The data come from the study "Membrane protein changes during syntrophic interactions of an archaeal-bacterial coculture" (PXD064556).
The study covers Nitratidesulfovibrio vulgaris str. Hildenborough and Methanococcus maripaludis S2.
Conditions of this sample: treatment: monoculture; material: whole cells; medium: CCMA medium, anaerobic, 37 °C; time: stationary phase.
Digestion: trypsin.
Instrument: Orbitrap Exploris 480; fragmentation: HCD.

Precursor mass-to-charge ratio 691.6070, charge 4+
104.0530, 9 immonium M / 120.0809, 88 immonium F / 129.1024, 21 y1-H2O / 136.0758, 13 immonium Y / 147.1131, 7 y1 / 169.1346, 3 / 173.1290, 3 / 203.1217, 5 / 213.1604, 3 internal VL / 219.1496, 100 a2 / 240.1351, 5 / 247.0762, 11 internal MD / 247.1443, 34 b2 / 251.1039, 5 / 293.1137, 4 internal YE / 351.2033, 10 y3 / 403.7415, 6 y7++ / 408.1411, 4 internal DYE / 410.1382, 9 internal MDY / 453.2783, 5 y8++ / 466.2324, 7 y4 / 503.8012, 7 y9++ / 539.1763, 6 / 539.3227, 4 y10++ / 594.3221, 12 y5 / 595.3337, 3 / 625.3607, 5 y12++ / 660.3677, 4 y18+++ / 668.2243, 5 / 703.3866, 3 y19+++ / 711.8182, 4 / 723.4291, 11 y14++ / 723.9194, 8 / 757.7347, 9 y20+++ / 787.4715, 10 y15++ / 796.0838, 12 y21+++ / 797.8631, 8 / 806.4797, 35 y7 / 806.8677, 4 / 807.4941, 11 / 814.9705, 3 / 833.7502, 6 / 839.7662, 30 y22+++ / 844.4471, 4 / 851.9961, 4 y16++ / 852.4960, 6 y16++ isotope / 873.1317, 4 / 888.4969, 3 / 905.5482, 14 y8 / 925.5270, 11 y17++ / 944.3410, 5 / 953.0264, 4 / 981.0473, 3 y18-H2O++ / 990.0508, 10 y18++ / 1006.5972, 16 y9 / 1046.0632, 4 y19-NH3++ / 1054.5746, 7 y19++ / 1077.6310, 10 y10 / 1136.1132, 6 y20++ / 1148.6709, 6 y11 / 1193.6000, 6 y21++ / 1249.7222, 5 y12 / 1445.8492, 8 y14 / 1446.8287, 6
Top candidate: FVMDYEEFEKPVTAATVLVKDGFK (confidence 99%)
PTMs: none
Chemical formula: C129H195N27O38S
Theoretical neutral mass: 2762.3877 Da
Mass error: +4.0 ppm
Bond coverage: 19 of 23
Organism: Methanococcus maripaludis